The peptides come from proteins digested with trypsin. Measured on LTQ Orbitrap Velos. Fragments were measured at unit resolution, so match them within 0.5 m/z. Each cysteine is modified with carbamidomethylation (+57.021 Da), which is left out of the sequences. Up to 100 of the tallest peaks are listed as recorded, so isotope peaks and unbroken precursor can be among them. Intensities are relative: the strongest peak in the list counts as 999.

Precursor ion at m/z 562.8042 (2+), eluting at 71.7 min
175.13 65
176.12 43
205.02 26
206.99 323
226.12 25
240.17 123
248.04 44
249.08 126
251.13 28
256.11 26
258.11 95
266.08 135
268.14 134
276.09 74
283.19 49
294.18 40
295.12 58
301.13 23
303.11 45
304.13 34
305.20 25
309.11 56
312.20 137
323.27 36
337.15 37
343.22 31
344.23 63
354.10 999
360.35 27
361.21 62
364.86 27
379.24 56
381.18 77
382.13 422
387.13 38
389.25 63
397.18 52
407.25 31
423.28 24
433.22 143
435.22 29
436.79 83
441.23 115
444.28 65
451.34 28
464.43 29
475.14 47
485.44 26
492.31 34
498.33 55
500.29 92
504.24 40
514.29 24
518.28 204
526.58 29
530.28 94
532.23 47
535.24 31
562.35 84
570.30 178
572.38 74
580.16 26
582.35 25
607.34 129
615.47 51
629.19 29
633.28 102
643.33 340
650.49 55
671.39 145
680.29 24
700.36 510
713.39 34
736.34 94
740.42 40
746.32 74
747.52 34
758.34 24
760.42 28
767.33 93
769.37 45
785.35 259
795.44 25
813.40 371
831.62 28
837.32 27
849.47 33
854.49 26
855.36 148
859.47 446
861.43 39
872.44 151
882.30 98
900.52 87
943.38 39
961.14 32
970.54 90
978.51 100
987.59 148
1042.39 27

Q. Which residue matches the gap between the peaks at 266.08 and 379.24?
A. It works out to 113.16, which fits leucine or isoleucine (L/I) (residue mass 113.08).

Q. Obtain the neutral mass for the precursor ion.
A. 1123.594 Da, where the mass equals 2 times (m/z − 1.00728).

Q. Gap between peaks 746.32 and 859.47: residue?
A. Subtraction gives 113.15, which matches the residue mass of leucine or isoleucine (L/I) (113.08).

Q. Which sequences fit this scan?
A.
- HQLIDEIEK (0.99)

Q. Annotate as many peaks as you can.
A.
m/z 248.04: b2-H2O+
m/z 249.08: b2-NH3+
m/z 258.11: y2-H2O+
m/z 266.08: b2+
m/z 276.09: y2+
m/z 361.21: b3-H2O+
m/z 379.24: b3+
m/z 389.25: y3+
m/z 492.31: b4+
m/z 500.29: y4-H2O+
m/z 518.28: y4+
m/z 607.34: b5+
m/z 633.28: y5+
m/z 736.34: b6+
m/z 746.32: y6+
m/z 849.47: b7+
m/z 859.47: y7+
m/z 970.54: y8-NH3+
m/z 978.51: b8+
m/z 987.59: y8+

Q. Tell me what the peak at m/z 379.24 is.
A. m/z 379.24 corresponds to b3+, i.e. the first 3 residues (HQL), charge 1+.

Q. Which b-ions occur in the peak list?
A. b2, b3, b4, b5, b6, b7 and b8.